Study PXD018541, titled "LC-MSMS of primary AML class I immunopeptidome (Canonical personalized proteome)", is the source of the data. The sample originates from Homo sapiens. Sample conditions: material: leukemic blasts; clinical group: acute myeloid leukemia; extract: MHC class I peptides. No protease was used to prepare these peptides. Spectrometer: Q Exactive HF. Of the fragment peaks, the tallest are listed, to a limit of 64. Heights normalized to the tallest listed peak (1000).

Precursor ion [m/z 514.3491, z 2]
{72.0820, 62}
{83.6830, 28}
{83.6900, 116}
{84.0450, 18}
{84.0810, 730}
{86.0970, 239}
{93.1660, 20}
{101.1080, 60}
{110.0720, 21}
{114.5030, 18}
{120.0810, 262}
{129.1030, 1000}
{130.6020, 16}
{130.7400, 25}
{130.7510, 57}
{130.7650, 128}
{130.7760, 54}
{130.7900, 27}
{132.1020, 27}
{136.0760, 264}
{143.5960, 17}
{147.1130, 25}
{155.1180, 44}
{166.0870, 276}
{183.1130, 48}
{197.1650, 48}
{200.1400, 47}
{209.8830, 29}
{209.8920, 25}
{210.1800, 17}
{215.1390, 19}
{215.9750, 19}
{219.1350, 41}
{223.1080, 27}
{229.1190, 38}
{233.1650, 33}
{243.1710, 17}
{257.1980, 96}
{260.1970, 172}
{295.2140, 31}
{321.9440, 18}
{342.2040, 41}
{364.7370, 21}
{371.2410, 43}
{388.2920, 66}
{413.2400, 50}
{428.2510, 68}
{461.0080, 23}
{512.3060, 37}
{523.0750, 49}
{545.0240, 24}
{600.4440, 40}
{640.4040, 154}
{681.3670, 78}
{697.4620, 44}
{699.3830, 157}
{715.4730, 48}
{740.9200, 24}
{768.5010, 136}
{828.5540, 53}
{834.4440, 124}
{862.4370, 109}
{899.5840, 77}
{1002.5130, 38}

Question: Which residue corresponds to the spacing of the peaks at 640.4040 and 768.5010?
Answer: Taking the difference yields 128.0970, in agreement with lysine (K), residue mass 128.0950.

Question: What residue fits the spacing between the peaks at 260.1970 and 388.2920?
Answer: Taking the difference yields 128.0950, in agreement with lysine (K), residue mass 128.0950.

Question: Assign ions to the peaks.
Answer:
- immonium K-NH3, 84.0810
- immonium L/I, 86.0970
- y2, 260.1970
- b6, 640.4040
- b7, 768.5010
- b4, 428.2510
- y3, 388.2920
- immonium V, 72.0820
- a1, 101.1080
- y7, 828.5540
- int. ALDL, 413.2400
- y6, 715.4730
- b2-NH3, 183.1130
- b2, 200.1400
- y6-H2O, 697.4620
- int. LDL, 342.2040
- y5, 600.4440
- b3-H2O, 295.2140
- y1, 132.1020
- y2-NH3, 243.1710

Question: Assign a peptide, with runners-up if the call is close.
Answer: KALDLVKKL - secure

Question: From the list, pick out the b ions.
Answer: b2, b4, b6 and b7.

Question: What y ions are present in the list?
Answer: y1, y2, y3, y5, y6 and y7.

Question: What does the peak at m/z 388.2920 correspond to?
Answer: m/z 388.2920 is identified as y3, representing the last 3 residues (KKL), charge 1+.